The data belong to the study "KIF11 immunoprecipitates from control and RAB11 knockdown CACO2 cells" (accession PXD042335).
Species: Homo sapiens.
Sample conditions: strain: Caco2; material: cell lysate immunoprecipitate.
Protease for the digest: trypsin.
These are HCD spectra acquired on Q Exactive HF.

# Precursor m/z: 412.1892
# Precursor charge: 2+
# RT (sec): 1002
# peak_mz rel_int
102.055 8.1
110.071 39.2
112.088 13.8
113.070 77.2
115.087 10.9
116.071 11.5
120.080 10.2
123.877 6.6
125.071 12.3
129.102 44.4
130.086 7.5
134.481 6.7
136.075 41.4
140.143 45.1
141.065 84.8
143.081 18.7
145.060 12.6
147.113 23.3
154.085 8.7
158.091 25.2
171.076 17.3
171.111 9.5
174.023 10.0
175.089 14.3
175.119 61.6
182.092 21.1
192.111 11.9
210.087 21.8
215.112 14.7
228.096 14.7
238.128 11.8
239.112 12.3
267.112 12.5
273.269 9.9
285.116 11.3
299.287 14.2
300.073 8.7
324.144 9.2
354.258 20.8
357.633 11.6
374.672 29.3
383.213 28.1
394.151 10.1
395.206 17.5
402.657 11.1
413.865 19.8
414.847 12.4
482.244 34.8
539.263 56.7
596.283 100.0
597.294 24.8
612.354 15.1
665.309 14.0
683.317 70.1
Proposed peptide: [Delta:H(2)C(2)]-GGSGGSYGR, 85%
Calculated monoisotopic mass: 822.3620 Da
Error: +2.2 ppm
Intensity explained: 54%
Cleavages seen: 6 of 8
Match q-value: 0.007
Neutral mass: 822.364 Da
Residues whose order the peaks leave open: G1-G2, Y7-G8
Assigned peaks:
112.088,imm(R-NH3)
113.070,a(2)
136.075,imm(Y)
141.065,b(2)
145.060,internal GS
158.091,y(1)-NH3
175.119,y(1)
210.087,b(3)-H2O
215.112,y(2)-NH3
228.096,b(3)
267.112,b(4)-H2O
285.116,b(4)
395.206,y(3)
482.244,y(4)
539.263,y(5)
596.283,y(6)
665.309,y(7)-H2O
683.317,y(7)